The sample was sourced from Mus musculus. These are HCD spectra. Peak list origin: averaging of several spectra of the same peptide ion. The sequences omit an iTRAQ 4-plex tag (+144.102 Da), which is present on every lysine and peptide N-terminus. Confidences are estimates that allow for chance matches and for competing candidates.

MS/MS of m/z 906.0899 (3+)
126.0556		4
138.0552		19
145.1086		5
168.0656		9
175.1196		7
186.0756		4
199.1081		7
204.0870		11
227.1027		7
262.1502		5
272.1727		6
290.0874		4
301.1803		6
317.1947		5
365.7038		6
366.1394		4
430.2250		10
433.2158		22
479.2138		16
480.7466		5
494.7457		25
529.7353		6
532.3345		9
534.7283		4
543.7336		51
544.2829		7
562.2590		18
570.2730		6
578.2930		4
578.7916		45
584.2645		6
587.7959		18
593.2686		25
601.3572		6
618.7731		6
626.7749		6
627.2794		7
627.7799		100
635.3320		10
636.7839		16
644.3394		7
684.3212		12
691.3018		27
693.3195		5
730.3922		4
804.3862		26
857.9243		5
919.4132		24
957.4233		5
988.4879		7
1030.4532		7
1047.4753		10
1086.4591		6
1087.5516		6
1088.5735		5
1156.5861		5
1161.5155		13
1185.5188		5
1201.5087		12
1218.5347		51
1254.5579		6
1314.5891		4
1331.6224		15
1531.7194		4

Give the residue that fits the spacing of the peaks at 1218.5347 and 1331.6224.
Subtraction gives 113.0877, which matches the residue mass of leucine or isoleucine (L/I) (113.0841).

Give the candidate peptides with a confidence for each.
KDS[+79.9663]EEEVSLLGNQDIEEGNSR, secure, 99%

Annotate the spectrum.
145.11  tag ion
175.12  y1
262.15  y2
301.18  b3-H3PO4^2
365.70  b4-H3PO4^2
430.23  b5-H3PO4^2
433.22  y4
479.21  b5^2
494.75  b6-H3PO4^2
532.33  b2
534.73  b6-H2O^2
543.73  b6^2
544.28  b7-H3PO4^2
562.26  y5
584.26  b7-H2O^2
587.80  b8-H3PO4^2
593.27  b7^2
601.36  b3-H3PO4
627.78  b8-H2O^2
636.78  b8^2
644.34  b9-H3PO4^2
684.32  b9-H2O^2
691.30  y6
730.39  b4-H3PO4
804.39  y7
919.41  y8
957.42  b5
988.49  b6-H3PO4
1030.45  y9-NH3
1047.48  y9
1086.46  b6
1087.55  b7-H3PO4
1161.52  y10
1185.52  b7
1201.51  y11-NH3
1218.53  y11
1254.56  b8-H2O
1314.59  y12-NH3
1331.62  y12

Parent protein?
V-type proton ATPase 116 kDa subunit a 2 (Atp6v0a2, P15920), residues 693 to 713.